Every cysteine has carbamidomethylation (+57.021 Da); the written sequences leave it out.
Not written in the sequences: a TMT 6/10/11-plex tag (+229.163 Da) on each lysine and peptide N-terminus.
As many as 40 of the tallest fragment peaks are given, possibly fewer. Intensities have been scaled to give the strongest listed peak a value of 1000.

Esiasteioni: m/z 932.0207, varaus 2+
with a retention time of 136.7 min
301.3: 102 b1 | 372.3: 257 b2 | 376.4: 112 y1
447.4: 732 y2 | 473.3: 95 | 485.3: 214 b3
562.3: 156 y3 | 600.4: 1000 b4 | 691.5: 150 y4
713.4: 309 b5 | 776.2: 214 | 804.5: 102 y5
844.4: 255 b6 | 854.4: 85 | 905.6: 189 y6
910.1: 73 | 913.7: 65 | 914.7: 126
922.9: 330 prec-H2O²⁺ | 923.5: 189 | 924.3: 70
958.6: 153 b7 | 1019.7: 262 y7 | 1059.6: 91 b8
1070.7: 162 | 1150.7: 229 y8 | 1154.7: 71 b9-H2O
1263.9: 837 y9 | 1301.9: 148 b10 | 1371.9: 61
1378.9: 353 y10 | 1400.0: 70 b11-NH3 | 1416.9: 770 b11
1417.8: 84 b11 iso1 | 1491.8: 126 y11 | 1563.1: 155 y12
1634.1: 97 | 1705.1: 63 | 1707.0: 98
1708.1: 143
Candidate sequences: {"AAIDLMNTLEDAK": "99%"}
PTMs: only the fixed ones
Elemental formula: C75[13C]8H141N17[15N]2O26S
Monoisotopic mass: 1862.0225 Da
Error: +2.3 ppm
Matched intensity: 82%
From protein: HCaRG protein (PAPYR_11844, A0ABQ8U8F7)
Protein's organism: Paratrimastix pyriformis
Measured neutral mass: 1862.027 Da

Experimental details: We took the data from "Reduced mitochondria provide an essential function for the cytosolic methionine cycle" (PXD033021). Source organism: Paratrimastix pyriformis. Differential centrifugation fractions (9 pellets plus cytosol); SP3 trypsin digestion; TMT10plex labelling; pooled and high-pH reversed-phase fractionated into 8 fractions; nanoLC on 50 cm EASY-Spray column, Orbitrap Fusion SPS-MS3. Experimental condition: material: cells; tmt channels: differential centrifugation subcellular fractions (LOPIT). Peptides were generated by digestion with trypsin. Precursors were fragmented using CID; instrument: Orbitrap Fusion. Expect fragment mass errors of up to 0.5 m/z.